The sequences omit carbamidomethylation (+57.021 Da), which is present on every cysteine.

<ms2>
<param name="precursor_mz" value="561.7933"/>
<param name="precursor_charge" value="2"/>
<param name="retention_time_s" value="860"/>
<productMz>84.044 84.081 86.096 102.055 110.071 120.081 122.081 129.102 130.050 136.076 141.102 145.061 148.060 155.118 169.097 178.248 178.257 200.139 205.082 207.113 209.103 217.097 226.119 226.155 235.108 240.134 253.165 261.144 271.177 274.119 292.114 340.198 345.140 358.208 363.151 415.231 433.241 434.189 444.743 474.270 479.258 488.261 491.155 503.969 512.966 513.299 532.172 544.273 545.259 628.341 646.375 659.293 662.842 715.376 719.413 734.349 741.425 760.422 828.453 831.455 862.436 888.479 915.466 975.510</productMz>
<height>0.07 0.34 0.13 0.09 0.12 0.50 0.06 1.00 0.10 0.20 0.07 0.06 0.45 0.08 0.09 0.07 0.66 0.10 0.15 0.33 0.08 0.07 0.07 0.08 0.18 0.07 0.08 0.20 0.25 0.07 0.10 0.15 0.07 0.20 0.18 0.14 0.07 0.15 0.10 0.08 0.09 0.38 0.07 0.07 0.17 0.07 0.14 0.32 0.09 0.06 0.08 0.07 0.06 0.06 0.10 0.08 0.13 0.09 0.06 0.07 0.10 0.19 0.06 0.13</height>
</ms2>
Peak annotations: {"148.06": "y1 +E", "261.14": "y2 +L", "646.38": "y5 +KEK", "760.42": "y6 +N", "831.46": "y7 +A", "888.48": "y8 +G", "444.74": "y8++", "235.11": "b2 +FS", "734.35": "b7", "862.44": "b8 +K", "488.26": "b9++ +L", "130.05": "y1-H2O", "217.10": "b2-H2O", "274.12": "b3-H2O", "479.26": "b9-H2O++", "207.11": "a2", "84.04": "immonium E-H2O", "84.08": "immonium K-NH3", "86.10": "immonium L/I", "102.06": "immonium E", "120.08": "immonium F"}
Top hit: FSGANKEKLE (99%)
Molecular formula: C49H79N13O17
Monoisotopic mass: 1121.5717 Da
Precursor error: +0.3 ppm
Intensity explained: 38%
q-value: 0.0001
Source protein: Thioredoxin (TXN, P10599)
Protein positions: 89-98
Order not fixed by the main ion series: F1-S2, K6-E7

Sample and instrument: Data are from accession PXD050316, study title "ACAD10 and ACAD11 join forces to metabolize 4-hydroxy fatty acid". Sample from Homo sapiens. Experimental condition: material: cell lysate affinity pull-down; extract: anti-HA pull-down. Proteins were subjected to digestion with Glu-C. Fragmentation by HCD; spectra measured on Orbitrap Fusion Lumos.